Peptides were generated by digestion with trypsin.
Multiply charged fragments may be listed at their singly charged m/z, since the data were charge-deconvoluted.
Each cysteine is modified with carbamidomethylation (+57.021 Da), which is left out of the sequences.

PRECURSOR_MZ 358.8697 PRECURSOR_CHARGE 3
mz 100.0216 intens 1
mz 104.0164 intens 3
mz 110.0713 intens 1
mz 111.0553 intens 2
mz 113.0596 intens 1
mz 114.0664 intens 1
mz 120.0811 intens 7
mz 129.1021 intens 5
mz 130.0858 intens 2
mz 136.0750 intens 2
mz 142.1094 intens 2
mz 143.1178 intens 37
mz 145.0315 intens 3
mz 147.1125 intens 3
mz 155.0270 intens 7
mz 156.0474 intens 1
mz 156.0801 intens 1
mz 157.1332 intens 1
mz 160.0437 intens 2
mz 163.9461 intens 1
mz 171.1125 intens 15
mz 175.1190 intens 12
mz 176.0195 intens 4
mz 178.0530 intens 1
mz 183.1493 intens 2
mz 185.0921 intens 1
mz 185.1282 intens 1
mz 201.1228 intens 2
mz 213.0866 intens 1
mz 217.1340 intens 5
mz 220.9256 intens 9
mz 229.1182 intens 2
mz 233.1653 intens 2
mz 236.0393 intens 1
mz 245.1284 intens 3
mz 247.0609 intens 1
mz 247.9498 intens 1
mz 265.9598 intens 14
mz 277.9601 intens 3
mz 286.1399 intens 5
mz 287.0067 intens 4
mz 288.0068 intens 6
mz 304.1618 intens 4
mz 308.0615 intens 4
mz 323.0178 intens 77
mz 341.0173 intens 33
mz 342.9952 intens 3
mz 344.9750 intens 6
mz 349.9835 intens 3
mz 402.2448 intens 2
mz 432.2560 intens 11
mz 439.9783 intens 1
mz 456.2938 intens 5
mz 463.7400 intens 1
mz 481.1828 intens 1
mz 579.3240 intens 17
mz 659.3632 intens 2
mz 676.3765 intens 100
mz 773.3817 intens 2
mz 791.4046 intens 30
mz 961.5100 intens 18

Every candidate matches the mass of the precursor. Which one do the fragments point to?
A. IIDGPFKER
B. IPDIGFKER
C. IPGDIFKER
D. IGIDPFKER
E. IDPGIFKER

D fits best. b and y ion matches: 6 for A, 5 for B, 5 for C, 8 for D and 6 for E.

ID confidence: near certain
What each peak is: [(120.0811, "imm F"), (143.1178, "a2"), (171.1125, "b2"), (175.1190, "y1"), (185.0921, "internal DP-28"), (201.1228, "internal ID-28"), (213.0866, "internal DP"), (217.1340, "internal PF-28"), (229.1182, "internal ID"), (245.1284, "internal PF"), (286.1399, "internal GID"), (304.1618, "y2"), (432.2560, "y3"), (579.3240, "y4"), (676.3765, "y5"), (791.4046, "y6"), (961.5100, "y8")]